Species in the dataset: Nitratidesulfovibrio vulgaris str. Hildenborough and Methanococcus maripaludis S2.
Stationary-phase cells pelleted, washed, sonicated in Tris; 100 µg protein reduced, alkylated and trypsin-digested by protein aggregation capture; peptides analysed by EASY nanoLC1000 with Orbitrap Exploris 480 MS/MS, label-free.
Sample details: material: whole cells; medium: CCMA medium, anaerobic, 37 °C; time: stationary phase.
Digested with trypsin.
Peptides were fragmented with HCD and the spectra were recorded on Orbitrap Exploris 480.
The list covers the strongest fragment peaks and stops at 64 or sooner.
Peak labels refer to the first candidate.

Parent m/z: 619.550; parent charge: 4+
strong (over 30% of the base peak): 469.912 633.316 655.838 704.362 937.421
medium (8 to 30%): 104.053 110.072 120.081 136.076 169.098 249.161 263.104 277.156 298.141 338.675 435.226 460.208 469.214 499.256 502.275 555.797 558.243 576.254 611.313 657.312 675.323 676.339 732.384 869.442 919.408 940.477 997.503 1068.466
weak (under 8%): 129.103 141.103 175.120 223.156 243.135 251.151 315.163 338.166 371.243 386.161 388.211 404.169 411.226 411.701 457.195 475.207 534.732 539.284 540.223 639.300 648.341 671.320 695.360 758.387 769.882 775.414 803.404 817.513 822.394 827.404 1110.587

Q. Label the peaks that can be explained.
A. 175.120 = y1; 502.275 = y5; 633.316 = y6; 732.384 = y7; 869.442 = y8; 435.226 = y8++; 940.477 = y9; 997.503 = y10; 499.256 = y10++; 1110.587 = y11; 555.797 = y11++; 655.838 = y13++; 704.362 = y14++; 469.912 = y14+++; 769.882 = y15++; 827.404 = y16++; 404.169 = b3; 475.207 = b4; 576.254 = b5; 675.323 = b6; 338.166 = b6++; 822.394 = b7; 411.701 = b7++; 937.421 = b8; 469.214 = b8++; 1068.466 = b9; 534.732 = b9++; 611.313 = y12-H2O++; 695.360 = y14-H2O++; 386.161 = b3-H2O; 457.195 = b4-H2O; 558.243 = b5-H2O; 657.312 = b6-H2O; 919.408 = b8-H2O; 460.208 = b8-H2O++; 141.103 = internal PA-CO; 169.098 = internal PA; 243.135 = internal EL; 263.104 = internal FD; 298.141 = internal PAE; 411.226 = internal PAEL; 539.284 = internal PAELGA; 104.053 = immonium M; 110.072 = immonium H; 120.081 = immonium F

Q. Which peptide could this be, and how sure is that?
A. EHHATVFDMPAELGAHVMGAAQR
Assignment confidence: very strong, 99%